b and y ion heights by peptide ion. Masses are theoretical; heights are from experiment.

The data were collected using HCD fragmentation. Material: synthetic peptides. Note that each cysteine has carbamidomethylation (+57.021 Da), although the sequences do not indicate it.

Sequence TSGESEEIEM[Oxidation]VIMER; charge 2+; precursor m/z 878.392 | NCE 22
-----
(175.119 23.0) "y(1)+"
(189.087 5.0) "b(2)+"
(304.162 31.0) "y(2)+"
(375.151 35.0) "b(4)+"
(435.202 100.0) "y(3)+"
(462.183 5.0) "b(5)+"
(548.286 45.0) "y(4)+"
(591.226 19.0) "b(6)+"
(647.354 20.0) "y(5)+"
(720.268 28.0) "b(7)+"
(784.353 42.0) "y(13)++"
(794.390 33.0) "y(6)+"
(833.352 42.0) "b(8)+"
(923.432 90.0) "y(7)+"
(962.395 21.0) "b(9)+"
(1036.517 56.0) "y(8)+"
(1109.430 4.0) "b(10)+"
(1165.559 35.0) "y(9)+"
(1208.499 26.0) "b(11)+"
(1294.602 17.0) "y(10)+"
(1321.583 40.0) "b(12)+"
(1381.634 26.0) "y(11)+"
-----

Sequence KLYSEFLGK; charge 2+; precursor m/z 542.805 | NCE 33
-----
(147.113 14.1) "y(1)+"
(204.134 45.9) "y(2)+"
(242.186 10.6) "b(2)+"
(317.218 24.7) "y(3)+"
(405.250 5.9) "b(3)+"
(464.287 21.2) "y(4)+"
(593.329 10.6) "y(5)+"
(621.324 7.1) "b(5)+"
(680.361 31.8) "y(6)+"
(768.393 12.9) "b(6)+"
(843.425 100.0) "y(7)+"
(881.477 5.9) "b(7)+"
(938.498 7.1) "b(8)+"
(956.509 60.0) "y(8)+"
-----

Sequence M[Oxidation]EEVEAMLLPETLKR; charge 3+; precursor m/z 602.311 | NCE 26
-----
(175.119 4.0) "y(1)+"
(277.085 9.0) "b(2)+"
(372.224 48.0) "y(6)++"
(406.128 8.0) "b(3)+"
(428.766 11.0) "y(7)++"
(485.308 3.0) "y(8)++"
(505.196 4.0) "b(4)+"
(517.346 4.0) "y(4)+"
(550.828 5.0) "y(9)++"
(586.347 8.0) "y(10)++"
(634.239 2.0) "b(5)+"
(646.388 5.0) "y(5)+"
(650.868 14.0) "y(11)++"
(700.403 13.0) "y(12)++"
(705.276 11.0) "b(6)+"
(743.441 100.0) "y(6)+"
(764.924 20.0) "y(13)++"
(829.445 5.0) "y(14)++"
(836.316 23.0) "b(7)+"
(856.525 12.0) "y(7)+"
(949.401 18.0) "b(8)+"
(969.609 6.0) "y(8)+"
(1062.485 1.0) "b(9)+"
(1100.650 1.0) "y(9)+"
-----

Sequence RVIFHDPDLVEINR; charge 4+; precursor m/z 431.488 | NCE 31
-----
(175.119 9.0) "y(1)+"
(289.162 8.0) "y(2)+"
(327.198 4.0) "b(5)++"
(369.261 2.0) "b(3)+"
(384.711 36.0) "b(6)++"
(402.246 20.0) "y(3)+"
(433.238 3.0) "b(7)++"
(490.751 100.0) "b(8)++"
(516.329 6.0) "b(4)+"
(531.289 48.0) "y(4)+"
(547.293 16.0) "b(9)++"
(596.827 1.0) "b(10)++"
(630.357 3.0) "y(5)+"
(653.388 6.0) "b(5)+"
(768.415 11.0) "b(6)+"
(980.495 3.0) "b(8)+"
-----

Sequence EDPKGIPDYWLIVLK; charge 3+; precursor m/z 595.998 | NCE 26
-----
(147.113 11.0) "y(1)+"
(245.077 10.0) "b(2)+"
(260.197 15.0) "y(2)+"
(293.220 3.0) "y(5)++"
(359.265 20.0) "y(3)+"
(369.195 1.0) "b(7)++"
(386.260 19.0) "y(6)++"
(426.709 2.0) "b(8)++"
(467.792 15.0) "y(7)++"
(472.349 52.0) "y(4)+"
(508.240 7.0) "b(9)++"
(527.246 2.0) "b(5)+"
(573.832 47.0) "y(9)++"
(585.433 100.0) "y(5)+"
(601.280 10.0) "b(10)++"
(640.330 26.0) "b(6)+"
(657.822 6.0) "b(11)++"
(714.364 2.0) "b(12)++"
(771.458 10.0) "y(13)++"
(771.513 60.0) "y(6)+"
(852.410 22.0) "b(8)+"
(934.576 16.0) "y(7)+"
(1015.473 23.0) "b(9)+"
(1049.603 8.0) "y(8)+"
(1146.656 6.0) "y(9)+"
(1201.552 3.0) "b(10)+"
(1314.636 1.0) "b(11)+"
(1316.761 1.0) "y(11)+"
-----

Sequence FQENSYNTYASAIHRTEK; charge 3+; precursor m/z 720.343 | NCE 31
-----
(147.113 4.0) "y(1)+"
(276.134 86.0) "b(2)+"
(335.685 3.0) "y(5)++"
(377.203 7.0) "y(3)+"
(392.227 3.0) "y(6)++"
(405.177 16.0) "b(3)+"
(471.262 6.0) "y(8)++"
(506.780 7.0) "y(9)++"
(519.220 2.0) "b(4)+"
(533.304 16.0) "y(4)+"
(588.312 7.0) "y(10)++"
(606.252 3.0) "b(5)+"
(638.836 10.0) "y(11)++"
(670.363 33.0) "y(5)+"
(695.857 25.0) "y(12)++"
(777.389 25.0) "y(13)++"
(783.447 16.0) "y(6)+"
(820.905 30.0) "y(14)++"
(854.484 14.0) "y(7)+"
(877.926 40.0) "y(15)++"
(941.516 30.0) "y(8)+"
(942.437 100.0) "b(16)++"
(984.406 3.0) "b(8)+"
(1006.477 5.0) "y(17)++"
(1012.553 30.0) "y(9)+"
(1175.617 13.0) "y(10)+"
(1276.664 9.0) "y(11)+"
(1390.707 5.0) "y(12)+"
-----

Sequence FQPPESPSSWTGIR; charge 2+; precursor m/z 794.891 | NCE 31
-----
(175.119 1.0) "y(1)+"
(276.134 8.0) "b(2)+"
(608.801 10.0) "y(11)++"
(657.328 100.0) "y(12)++"
(903.468 6.0) "y(8)+"
(990.500 5.0) "y(9)+"
(1119.543 3.0) "y(10)+"
(1216.596 7.0) "y(11)+"
(1313.648 13.0) "y(12)+"
-----

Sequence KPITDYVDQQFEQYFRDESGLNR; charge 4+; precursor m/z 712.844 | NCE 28
-----
(175.119 3.0) "y(1)+"
(226.155 3.0) "b(2)+"
(339.239 6.0) "b(3)+"
(359.692 2.0) "b(6)++"
(402.246 1.0) "y(3)+"
(409.226 2.0) "b(7)++"
(440.287 3.0) "b(4)+"
(459.267 4.0) "y(4)+"
(466.740 7.0) "b(8)++"
(473.739 7.0) "y(8)++"
(530.769 7.0) "b(9)++"
(546.299 8.0) "y(5)+"
(547.273 15.0) "y(9)++"
(554.262 2.0) "y(13)+++"
(555.314 11.0) "b(5)+"
(594.798 7.0) "b(10)++"
(628.805 23.0) "y(10)++"
(639.634 1.0) "y(15)+++"
(668.333 2.0) "b(11)++"
(675.342 4.0) "y(6)+"
(692.834 40.0) "y(11)++"
(718.377 50.0) "b(6)+"
(757.355 65.0) "y(12)++"
(790.369 2.0) "y(7)+"
(817.445 33.0) "b(7)+"
(830.889 100.0) "y(13)++"
(878.415 2.0) "b(14)++"
(894.919 35.0) "y(14)++"
(932.472 17.0) "b(8)+"
(958.948 9.0) "y(15)++"
(1016.461 17.0) "y(16)++"
(1060.531 9.0) "b(9)+"
(1188.589 4.0) "b(10)+"
-----

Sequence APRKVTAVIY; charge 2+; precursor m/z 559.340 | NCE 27
-----
(169.097 1.0) "b(2)+"
(182.081 13.0) "y(1)+"
(295.165 32.0) "y(2)+"
(325.198 1.0) "b(3)+"
(327.208 2.0) "b(6)++"
(362.727 8.0) "b(7)++"
(412.261 90.0) "b(8)++"
(468.803 100.0) "b(9)++"
(552.362 8.0) "b(5)+"
(653.409 5.0) "b(6)+"
(724.446 12.0) "b(7)+"
(823.515 64.0) "b(8)+"
(936.599 10.0) "b(9)+"
-----